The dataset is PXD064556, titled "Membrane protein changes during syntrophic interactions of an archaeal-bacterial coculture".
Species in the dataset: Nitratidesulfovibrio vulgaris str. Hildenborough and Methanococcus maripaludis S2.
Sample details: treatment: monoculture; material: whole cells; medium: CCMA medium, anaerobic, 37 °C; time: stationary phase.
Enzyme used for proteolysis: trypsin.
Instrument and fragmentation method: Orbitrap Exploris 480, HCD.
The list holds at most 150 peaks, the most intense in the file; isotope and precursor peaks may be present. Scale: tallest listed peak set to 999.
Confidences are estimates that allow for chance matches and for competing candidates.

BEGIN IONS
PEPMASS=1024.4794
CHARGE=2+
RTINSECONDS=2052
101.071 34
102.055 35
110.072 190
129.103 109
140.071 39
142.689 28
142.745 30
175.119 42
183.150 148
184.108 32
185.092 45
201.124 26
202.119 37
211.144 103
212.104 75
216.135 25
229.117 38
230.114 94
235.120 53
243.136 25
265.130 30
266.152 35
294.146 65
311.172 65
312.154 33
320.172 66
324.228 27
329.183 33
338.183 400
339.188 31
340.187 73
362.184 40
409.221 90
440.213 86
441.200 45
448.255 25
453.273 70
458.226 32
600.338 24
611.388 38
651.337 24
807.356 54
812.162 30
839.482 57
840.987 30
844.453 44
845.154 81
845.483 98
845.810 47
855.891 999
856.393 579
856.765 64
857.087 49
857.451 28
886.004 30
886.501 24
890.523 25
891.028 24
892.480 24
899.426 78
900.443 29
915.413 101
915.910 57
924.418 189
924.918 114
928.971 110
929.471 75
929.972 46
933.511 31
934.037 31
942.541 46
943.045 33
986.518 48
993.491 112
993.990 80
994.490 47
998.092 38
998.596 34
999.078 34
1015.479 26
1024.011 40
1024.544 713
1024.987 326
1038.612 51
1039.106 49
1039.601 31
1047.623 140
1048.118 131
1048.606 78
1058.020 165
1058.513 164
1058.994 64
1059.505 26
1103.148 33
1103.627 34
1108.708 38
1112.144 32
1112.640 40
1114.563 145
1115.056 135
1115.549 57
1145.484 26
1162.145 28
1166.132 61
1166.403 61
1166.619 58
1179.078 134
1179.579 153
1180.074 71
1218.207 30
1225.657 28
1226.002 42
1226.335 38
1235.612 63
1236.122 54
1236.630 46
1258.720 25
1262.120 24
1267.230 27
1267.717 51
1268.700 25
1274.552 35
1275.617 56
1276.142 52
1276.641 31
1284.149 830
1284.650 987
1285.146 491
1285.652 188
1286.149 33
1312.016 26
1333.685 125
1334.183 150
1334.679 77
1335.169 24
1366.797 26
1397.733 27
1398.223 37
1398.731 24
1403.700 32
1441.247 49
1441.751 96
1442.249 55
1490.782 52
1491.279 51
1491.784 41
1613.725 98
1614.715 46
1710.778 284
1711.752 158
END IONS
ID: TVHPPLEEMDFVEDYAR
P(correct): 99%
Molecular formula: C91H134N22O30S | Theoretical neutral mass: 2046.9357 Da | Precursor error: +4.2 ppm | Neutral mass: 2046.944 Da | Order not fixed by the main ion series: T1-V2, P5-E7, M9-D10, F11-D14, Y15-A16
Marked peaks:
102.055	imm(E)
110.072	imm(H)
175.119	y1
201.124	b2
320.172	b3-H2O
338.183	b3
339.188	b3 M+1
340.187	internal PLE
409.221	y3
807.356	y13 2+
855.891	y14 2+
856.393	y14 2+ M+1
899.426	y7
915.413	y15-H2O 2+
915.910	y15-H2O 2+ M+1
924.418	y15 2+
924.918	y15 2+ M+1
1015.479	p-H2O 2+
1145.484	y9
1274.552	y10
1613.725	y13
1710.778	y14